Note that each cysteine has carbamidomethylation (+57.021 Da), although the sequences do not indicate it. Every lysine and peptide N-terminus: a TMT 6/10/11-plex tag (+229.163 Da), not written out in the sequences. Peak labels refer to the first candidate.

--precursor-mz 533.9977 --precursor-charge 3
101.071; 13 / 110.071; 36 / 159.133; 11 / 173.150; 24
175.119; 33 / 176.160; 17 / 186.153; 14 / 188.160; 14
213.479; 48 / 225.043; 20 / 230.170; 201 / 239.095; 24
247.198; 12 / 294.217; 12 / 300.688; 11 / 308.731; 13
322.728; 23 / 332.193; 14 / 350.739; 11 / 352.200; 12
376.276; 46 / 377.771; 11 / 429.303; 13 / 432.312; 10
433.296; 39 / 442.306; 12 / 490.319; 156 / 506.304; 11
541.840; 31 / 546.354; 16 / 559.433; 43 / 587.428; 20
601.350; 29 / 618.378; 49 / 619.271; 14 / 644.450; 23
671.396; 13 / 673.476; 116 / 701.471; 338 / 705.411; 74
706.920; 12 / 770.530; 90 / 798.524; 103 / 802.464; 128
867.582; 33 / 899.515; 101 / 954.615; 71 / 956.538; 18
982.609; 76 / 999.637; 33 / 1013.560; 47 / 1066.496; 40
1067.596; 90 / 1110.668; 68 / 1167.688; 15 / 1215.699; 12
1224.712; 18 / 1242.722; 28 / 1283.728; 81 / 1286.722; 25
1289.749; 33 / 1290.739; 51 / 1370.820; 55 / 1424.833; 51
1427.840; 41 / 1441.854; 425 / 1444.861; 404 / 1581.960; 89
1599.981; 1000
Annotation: 376.28 y1, 433.30 y2, 490.32 y3, 618.38 y4, 705.41 y5, 802.46 y6, 899.52 y7, 956.54 y8, 1013.56 y9, 587.43 b1, 294.22 b1^2, 644.45 b2, 322.73 b2^2, 701.47 b3, 798.52 b4, 982.61 b6, 1110.67 b7, 1167.69 b8, 1224.71 b9, 601.35 y4-NH3, 559.43 a1, 673.48 a3, 770.53 a4, 954.62 a6, 1599.98 precursor, 101.07 imm Q, 230.17 whole tag
Top candidate: KGGPPSQGGK
Confidence: near certain, 99%
Modified residues: only the fixed ones | Chemical formula: C62[13C]12H125N16[15N]3O19 | Theoretical neutral mass: 1598.9713 Da | Error: -0.0 ppm | Backbone bonds with an ion: 9 of 9 | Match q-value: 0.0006 | Species: Homo sapiens | Neutral mass: 1598.971 Da

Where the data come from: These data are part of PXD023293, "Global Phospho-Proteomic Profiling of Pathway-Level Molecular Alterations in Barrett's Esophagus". The sample was taken from Homo sapiens. Experimental condition: material: esophageal biopsy; multiplexed: Barrett's esophagus, paired adjacent normal and non-Barrett's control biopsies. Enzyme used for proteolysis: trypsin. For these measurements the instrument was Q Exactive HF-X. Charge deconvolution was applied to those fragments whose charge was readable.